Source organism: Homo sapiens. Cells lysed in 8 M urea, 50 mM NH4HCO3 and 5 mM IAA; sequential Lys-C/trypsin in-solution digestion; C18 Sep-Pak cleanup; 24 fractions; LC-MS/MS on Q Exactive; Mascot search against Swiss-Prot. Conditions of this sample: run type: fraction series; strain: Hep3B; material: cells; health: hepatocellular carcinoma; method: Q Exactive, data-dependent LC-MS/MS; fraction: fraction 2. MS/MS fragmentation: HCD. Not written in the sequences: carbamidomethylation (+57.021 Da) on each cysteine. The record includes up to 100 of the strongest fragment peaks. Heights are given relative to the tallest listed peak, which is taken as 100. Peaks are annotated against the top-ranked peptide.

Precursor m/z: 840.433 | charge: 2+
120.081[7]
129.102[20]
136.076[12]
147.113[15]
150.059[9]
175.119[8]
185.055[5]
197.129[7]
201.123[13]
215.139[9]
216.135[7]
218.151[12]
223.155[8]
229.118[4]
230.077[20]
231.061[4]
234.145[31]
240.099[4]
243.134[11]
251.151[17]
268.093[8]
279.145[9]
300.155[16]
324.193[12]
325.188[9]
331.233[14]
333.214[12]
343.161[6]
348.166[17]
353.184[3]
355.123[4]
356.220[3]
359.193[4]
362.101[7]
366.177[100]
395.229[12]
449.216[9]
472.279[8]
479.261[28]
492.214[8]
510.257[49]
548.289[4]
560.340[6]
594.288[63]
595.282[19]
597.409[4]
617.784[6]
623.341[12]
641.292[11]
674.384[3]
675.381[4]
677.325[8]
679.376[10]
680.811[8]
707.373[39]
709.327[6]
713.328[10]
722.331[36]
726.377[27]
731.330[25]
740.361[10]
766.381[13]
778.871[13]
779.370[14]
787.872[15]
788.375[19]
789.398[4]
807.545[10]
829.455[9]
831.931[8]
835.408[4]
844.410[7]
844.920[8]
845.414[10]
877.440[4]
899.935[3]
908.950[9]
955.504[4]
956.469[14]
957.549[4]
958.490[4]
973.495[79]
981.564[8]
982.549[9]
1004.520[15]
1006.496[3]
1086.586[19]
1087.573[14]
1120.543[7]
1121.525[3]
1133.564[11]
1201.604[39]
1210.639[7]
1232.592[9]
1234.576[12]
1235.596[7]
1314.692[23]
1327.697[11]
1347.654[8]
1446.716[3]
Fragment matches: y1 147.11, y2 234.15, y3 333.21, y5 560.34, y6 674.38, y9 973.50, y10 1086.59, y11 1201.60, y12 1314.69, y13(2+) 726.38, b2 229.12, b3 366.18, b4 479.26, b5 594.29, b6 707.37, b11 1234.58, b11(2+) 617.78, b12 1347.65, b13 1446.72, y1-18 129.10, y2-18 216.14, y9-17 956.47, b3-18 348.17, a2 201.12, a6 679.38, internal IH-28 223.16, internal N[+0.9840]N 230.08, internal IH 251.15, internal PSN[+0.9840]NNL 641.29
Leading candidate: DIHLDLPSN[+0.9840]NNLVSK (90%); alternatively DIHLDLPSNN[+0.9840]NLVSK (10%)
Too few site-determining ions to place the modification firmly.
PTMs: deamidation on N9; Chemical formula: C72H118N20O26; Backbone bonds with an ion: 11 of 14; Precursor neutral mass: 1678.851 Da